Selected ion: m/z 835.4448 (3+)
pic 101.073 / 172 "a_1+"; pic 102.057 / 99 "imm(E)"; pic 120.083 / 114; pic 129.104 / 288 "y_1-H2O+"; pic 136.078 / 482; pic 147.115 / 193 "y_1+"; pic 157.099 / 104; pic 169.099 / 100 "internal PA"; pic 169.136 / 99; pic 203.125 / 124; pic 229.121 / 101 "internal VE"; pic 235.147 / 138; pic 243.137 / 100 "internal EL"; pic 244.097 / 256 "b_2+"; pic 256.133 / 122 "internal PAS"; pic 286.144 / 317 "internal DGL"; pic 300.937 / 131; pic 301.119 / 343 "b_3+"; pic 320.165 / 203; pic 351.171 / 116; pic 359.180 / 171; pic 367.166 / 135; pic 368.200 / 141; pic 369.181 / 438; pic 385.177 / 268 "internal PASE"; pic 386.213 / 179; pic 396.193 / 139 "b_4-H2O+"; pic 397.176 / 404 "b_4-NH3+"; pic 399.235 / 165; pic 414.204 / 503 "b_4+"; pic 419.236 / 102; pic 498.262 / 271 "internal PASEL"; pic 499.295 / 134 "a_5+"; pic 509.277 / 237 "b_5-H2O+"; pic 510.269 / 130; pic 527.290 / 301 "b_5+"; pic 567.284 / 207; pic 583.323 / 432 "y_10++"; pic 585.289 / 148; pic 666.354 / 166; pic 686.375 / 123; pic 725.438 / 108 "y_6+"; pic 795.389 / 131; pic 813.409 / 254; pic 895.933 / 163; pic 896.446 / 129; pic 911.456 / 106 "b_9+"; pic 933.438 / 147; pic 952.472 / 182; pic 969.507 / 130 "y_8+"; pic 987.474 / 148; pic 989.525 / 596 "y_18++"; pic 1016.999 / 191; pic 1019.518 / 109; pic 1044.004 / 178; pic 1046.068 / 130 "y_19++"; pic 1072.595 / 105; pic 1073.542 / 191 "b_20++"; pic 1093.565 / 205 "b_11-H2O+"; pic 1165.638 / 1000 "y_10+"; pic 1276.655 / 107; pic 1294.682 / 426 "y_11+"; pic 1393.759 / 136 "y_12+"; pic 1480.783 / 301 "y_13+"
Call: QDGLLPASELSVEPVEDAH(cam)TLVK 70%
Observed mass: 2503.313 Da

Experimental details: Experimental condition: material: bacterial cells; medium: meat simulation medium; time: exponential growth phase. Protein digestion was performed with trypsin. Mass spectrometer: Q Exactive HF-X. Fragmentation method: HCD.